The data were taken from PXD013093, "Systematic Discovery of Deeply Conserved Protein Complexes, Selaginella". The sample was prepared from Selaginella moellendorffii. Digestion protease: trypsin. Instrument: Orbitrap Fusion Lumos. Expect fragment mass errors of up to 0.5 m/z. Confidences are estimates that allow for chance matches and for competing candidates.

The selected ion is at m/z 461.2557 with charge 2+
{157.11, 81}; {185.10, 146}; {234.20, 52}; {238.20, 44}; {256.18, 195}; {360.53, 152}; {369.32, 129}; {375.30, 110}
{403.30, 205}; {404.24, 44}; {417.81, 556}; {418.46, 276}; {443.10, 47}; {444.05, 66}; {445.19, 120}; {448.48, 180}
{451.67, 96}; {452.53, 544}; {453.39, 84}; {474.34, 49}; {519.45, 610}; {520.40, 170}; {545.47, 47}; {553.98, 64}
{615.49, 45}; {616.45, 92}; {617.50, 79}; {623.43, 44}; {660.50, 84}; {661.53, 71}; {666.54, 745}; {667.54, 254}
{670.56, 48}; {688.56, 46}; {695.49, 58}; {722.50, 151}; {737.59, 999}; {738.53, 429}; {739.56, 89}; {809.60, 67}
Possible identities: {"SPAFATLSK": "99%"}
Modifications: none
Molecular formula: C42H68N10O13
Calculated mass: 920.4967 Da
Mass error: +0.1 ppm
Matched intensity: 80%
Cleavages seen: 6 of 8
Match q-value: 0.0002
Residues the ladder does not order: T6-L7, S8-K9
Peak assignments:
{157.11, 81} a2+; {185.10, 146} b2+; {234.20, 52} y2+; {238.20, 44} b3-H2O+; {256.18, 195} b3+; {360.53, 152} y7-H2O++; {369.32, 129} y7++; {375.30, 110} a4+
{403.30, 205} b4+; {404.24, 44} b4+ isotope; {417.81, 556} y8++; {418.46, 276} ?; {443.10, 47} ?; {444.05, 66} ?; {445.19, 120} ?; {448.48, 180} y4+
{451.67, 96} ?; {452.53, 544} parent-H2O++; {453.39, 84} ?; {474.34, 49} b5+; {519.45, 610} y5+; {520.40, 170} y5+ isotope; {545.47, 47} ?; {553.98, 64} ?
{615.49, 45} ?; {616.45, 92} ?; {617.50, 79} ?; {623.43, 44} ?; {660.50, 84} a7+; {661.53, 71} ?; {666.54, 745} y6+; {667.54, 254} y6+ isotope
{670.56, 48} b7-H2O+; {688.56, 46} b7+; {695.49, 58} ?; {722.50, 151} ?; {737.59, 999} y7+; {738.53, 429} y7+ isotope; {739.56, 89} ?; {809.60, 67} ?